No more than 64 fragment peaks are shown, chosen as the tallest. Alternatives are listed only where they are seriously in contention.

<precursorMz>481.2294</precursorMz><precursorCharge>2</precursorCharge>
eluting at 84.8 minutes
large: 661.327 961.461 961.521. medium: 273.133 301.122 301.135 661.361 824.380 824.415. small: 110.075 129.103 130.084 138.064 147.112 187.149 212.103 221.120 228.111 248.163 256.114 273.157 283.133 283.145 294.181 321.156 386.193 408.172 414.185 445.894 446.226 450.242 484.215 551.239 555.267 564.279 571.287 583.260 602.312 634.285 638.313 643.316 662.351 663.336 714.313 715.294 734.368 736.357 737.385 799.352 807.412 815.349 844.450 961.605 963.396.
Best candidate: HYPNAMTK
Assignment confidence: 99%
Lower-ranked matches: none
Modifications: none
Formula: C42H64N12O12S
Theoretical neutral mass: 960.4487 Da
Backbone bonds with an ion: 6 of 7
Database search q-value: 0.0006
Protein: Signal peptidase I (lepB, O25300)
Location: 140-147
Species: Helicobacter pylori
Precursor neutral mass: 960.444 Da
Order not shown by the fragments: H1-Y2
Explained peaks: 129.103 [y1-H2O], 130.084 [y1-NH3], 147.112 [y1], 248.163 [y2], 273.133 [a2], 283.133 [b5-H2O²⁺], 301.135 [b2], 408.172 [b7²⁺], 450.242 [y4], 555.267 [a5], 564.279 [y5], 583.260 [b5], 643.316 [y6-H2O], 661.327 [y6], 714.313 [b6], 815.349 [b7]

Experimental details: The sample: organism: Helicobacter pylori. Proteins were subjected to digestion with trypsin.